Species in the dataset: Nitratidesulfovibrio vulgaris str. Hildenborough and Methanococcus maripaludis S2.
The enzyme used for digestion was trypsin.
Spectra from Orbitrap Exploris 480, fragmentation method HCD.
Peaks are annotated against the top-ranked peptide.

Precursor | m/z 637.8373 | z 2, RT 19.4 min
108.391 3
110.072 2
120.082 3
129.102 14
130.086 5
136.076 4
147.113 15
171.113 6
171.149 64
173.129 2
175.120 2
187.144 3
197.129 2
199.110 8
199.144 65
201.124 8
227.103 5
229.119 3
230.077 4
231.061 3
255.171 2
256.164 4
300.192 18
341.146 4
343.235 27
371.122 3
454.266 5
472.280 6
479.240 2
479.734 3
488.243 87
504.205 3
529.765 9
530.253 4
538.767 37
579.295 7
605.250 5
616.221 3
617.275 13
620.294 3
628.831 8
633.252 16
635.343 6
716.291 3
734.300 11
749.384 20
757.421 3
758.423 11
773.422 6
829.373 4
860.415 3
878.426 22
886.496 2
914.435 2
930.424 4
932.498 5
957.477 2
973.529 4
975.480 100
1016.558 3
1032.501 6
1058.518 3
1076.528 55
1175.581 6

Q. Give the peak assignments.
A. 147.113 [y1], 343.235 [y3], 472.280 [y4], 635.343 [y5], 749.384 [y6], 878.426 [y7], 975.480 [y8], 488.243 [y8++], 1076.528 [y9], 538.767 [y9++], 199.144 [b2], 300.192 [b3], 129.102 [y1-H2O], 130.086 [y1-NH3], 454.266 [y4-H2O], 860.415 [y7-H2O], 957.477 [y8-H2O], 479.240 [y8-H2O++], 479.734 [y8-NH3++], 1058.518 [y9-H2O], 529.765 [y9-H2O++], 530.253 [y9-NH3++], 579.295 [y10-H2O++], 914.435 [b8-H2O], 171.149 [a2], 628.831 [p-H2O++], 171.113 [internal TP-CO], 173.129 [internal VT-CO], 197.129 [internal PV], 199.110 [internal TP], 201.124 [internal VT], 227.103 [internal PE], 341.146 [internal PEN], 633.252 [internal PENYE], 136.076 [Y immonium]

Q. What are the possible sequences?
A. {"VVTPENYEPVK": "almost certain"}

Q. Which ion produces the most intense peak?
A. The ion y8 gives the peak at m/z 975.480; it corresponds to the last 8 residues (PENYEPVK), charge 1+.

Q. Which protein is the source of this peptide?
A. Conserved hypothetical archaeal protein (MMP0591, Q6LZN3, Methanococcus maripaludis), residues 128 to 138.

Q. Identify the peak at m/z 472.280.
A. The peak at m/z 472.280 is y4: the last 4 residues (EPVK), charge 1+.